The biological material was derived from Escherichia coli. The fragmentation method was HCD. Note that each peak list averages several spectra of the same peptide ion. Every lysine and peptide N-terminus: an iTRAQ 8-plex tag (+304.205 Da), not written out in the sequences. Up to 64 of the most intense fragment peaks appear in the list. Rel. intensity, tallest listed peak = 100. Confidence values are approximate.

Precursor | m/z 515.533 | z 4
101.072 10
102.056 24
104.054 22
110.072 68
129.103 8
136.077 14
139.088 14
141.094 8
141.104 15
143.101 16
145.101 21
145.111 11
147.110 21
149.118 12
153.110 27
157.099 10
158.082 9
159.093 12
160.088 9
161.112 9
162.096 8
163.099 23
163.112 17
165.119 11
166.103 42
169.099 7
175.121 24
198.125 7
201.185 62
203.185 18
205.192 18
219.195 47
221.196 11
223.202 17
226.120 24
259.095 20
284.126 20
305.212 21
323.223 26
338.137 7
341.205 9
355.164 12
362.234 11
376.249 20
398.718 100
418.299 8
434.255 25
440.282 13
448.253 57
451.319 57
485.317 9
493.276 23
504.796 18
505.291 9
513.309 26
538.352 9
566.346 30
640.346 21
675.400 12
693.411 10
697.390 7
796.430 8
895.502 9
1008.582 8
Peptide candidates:
1. AHPADVLPQEMDK - 99%
Formula: C76[13C]14H147N23[15N]2O27S; Theoretical neutral mass: 2058.1029 Da; Share of listed intensity explained: 42%; Backbone bonds with an ion: 9 of 12; Protein match: Ribosomal protein uL16 3-hydroxylase (roxA, P27431); Species: Escherichia coli
Labelled peaks: {"101.072": "Imm-Q", "102.056": "Imm-E", "104.054": "Imm-M", "110.072": "Imm-H", "284.126": "int PAD", "305.212": "tag ion", "341.205": "b(4)^2+", "355.164": "int PQE", "376.249": "b(1)", "398.718": "b(5)^2+", "448.253": "b(6)^2+", "451.319": "y(1)", "485.317": "a(2)", "504.796": "b(7)^2+", "505.291": "b(7)^2+ 13C", "513.309": "b(2)", "566.346": "y(2)", "697.390": "y(3)", "796.430": "b(5)", "895.502": "b(6)", "1008.582": "b(7)"}